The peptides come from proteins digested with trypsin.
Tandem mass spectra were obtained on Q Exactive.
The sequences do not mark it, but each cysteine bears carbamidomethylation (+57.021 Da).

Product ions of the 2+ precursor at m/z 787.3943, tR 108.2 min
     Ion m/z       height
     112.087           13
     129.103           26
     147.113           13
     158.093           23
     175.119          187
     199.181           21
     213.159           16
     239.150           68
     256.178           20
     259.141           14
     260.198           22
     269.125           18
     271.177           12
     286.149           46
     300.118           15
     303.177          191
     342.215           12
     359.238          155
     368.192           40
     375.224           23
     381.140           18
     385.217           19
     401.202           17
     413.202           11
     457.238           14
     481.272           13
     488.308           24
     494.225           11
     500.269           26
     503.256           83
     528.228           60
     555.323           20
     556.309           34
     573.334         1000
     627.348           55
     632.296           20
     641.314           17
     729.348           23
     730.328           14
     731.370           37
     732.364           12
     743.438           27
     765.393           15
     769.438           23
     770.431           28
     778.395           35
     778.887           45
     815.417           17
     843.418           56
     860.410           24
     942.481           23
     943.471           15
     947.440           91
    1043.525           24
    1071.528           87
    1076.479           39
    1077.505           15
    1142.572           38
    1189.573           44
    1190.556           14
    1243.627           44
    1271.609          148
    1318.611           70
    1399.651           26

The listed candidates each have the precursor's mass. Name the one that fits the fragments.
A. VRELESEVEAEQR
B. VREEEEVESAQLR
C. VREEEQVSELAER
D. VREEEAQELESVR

A fits best.

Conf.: near certain, 98%
Fragment ions:
112.09,imm R-NH3
158.09,y1-NH3
175.12,y1
239.15,b2-NH3
256.18,b2
286.15,y2-NH3
303.18,y2
368.19,b3-NH3
385.22,b3
413.20,b7-H2O²⁺
481.27,b4-NH3
503.26,y4
627.35,b5
632.30,y5
729.35,y12-NH3²⁺
731.37,y6
778.40,precursor-H2O²⁺
778.89,precursor-NH3²⁺
843.42,b7
860.41,y7
942.48,b8
947.44,y8
1071.53,b9
1076.48,y9
1142.57,b10
1189.57,y10
1271.61,b11
1318.61,y11
1399.65,b12